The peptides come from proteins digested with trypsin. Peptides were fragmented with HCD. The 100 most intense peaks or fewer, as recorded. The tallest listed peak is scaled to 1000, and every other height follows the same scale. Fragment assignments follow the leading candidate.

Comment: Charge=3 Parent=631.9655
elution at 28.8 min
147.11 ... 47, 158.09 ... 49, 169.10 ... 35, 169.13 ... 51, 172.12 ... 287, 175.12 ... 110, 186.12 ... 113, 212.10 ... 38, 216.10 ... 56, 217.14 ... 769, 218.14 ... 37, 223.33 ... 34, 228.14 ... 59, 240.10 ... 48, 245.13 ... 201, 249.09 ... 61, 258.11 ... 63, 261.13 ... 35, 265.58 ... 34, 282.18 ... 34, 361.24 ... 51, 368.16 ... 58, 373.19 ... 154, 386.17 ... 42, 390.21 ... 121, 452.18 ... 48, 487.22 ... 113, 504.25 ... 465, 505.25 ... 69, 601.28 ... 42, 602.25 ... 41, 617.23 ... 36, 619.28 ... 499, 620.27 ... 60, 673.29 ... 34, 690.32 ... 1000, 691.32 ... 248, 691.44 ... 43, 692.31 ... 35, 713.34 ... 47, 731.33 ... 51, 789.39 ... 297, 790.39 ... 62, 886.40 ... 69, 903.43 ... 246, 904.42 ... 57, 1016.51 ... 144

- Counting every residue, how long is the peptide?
  17 residues long.

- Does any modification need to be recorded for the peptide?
  Yes. Modification entry: oxidation on M7.

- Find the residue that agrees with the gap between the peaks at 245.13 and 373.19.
  The separation is 128.06, consistent with glutamine (Q) at residue mass 128.06.

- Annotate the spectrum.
  175.12: y1, 390.21: y4, 504.25: y5, 619.28: y6, 690.32: y7, 789.39: y8, 903.43: y9, 1016.51: y10, 245.13: b2, 373.19: b3, 731.33: b6, 158.09: y1-NH3, 487.22: y5-NH3, 601.28: y6-H2O, 602.25: y6-NH3, 673.29: y7-NH3, 886.40: y9-NH3, 713.34: b6-H2O, 217.14: a2, 216.10: internal-SGA, 228.14: internal-LN, 240.10: internal-QE-H2O, 249.09: internal-TM(ox), 258.11: internal-QE, 261.13: internal-M(ox)L, 368.16: internal-QEQ-H2O, 386.17: internal-QEQ, 218.14: a2 iso1, 505.25: y5 iso1, 691.32: y7 iso1, 790.39: y8 iso1

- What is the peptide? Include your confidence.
    MIQEQTM(ox)LNVADNSGAR, 99%